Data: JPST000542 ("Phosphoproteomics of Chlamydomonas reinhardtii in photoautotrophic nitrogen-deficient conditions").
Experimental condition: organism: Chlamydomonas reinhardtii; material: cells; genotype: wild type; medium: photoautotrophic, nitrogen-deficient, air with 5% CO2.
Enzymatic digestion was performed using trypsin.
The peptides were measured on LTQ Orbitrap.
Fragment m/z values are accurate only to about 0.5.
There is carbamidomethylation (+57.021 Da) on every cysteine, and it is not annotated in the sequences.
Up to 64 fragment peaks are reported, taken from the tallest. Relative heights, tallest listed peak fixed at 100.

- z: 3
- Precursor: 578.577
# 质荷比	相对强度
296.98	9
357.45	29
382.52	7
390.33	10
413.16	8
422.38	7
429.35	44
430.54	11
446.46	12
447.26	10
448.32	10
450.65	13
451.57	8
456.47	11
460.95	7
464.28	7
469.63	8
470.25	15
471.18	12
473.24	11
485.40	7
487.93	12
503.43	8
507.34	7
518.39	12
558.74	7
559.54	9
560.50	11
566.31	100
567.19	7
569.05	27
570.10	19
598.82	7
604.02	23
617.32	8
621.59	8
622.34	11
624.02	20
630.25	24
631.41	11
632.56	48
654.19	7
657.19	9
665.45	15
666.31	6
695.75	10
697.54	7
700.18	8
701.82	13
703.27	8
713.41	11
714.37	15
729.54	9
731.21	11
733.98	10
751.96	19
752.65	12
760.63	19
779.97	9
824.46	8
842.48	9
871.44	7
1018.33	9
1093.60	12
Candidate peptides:
1. VDESGPSGLGAM[+15.9949]AS[+79.9663]FGR, 99%
Explained intensity: 23%
Bond coverage: 6 of 16
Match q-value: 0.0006
Residues the ladder does not order: V1-D2, S4-G5, P6-G8, G10-M12, A13-R17
Matched peaks: {"y11-H2O(2+)": 566.31, "y12(2+)": 624.02, "y15(2+)": 760.63, "b5-H2O": 470.25, "y14(2+)": 695.75, "b9": 842.48, "b12(2+)": 559.54, "y9(2+)": 503.43, "y5": 617.32, "b7-H2O": 654.19}